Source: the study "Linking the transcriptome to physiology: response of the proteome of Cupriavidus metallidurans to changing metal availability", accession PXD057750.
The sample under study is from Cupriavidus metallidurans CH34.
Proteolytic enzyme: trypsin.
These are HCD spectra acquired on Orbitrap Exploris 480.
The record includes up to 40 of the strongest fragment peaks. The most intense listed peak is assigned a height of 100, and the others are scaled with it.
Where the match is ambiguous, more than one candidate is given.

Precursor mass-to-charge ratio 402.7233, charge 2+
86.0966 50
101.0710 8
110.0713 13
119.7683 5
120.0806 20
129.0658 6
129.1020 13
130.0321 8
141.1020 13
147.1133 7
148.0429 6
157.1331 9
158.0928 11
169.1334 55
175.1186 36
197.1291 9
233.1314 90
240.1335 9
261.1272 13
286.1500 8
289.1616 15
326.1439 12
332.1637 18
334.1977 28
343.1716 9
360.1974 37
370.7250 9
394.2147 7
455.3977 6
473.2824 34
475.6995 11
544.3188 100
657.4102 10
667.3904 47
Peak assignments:
* 86.0966 = imm L/I
* 101.0710 = imm Q
* 158.0928 = y_1-17
* 175.1186 = y_1
* 197.1291 = b_2-64
* 233.1314 = a_2
* 261.1272 = b_2
* 286.1500 = y_2-17
* 332.1637 = b_3
* 343.1716 = y_3-17
* 360.1974 = y_3
* 370.7250 = p-64^2
* 473.2824 = y_4
* 544.3188 = y_5
Interpretation: M[+15.9949]IAIGQR [0.99]
Molecular formula: C33H61N11O10S
Mass error: -0.4 ppm
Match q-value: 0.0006
Protein match: Glutathione-dependent peroxiredoxin (Rmet_3122, Q1LIN2)
Neutral mass: 803.432 Da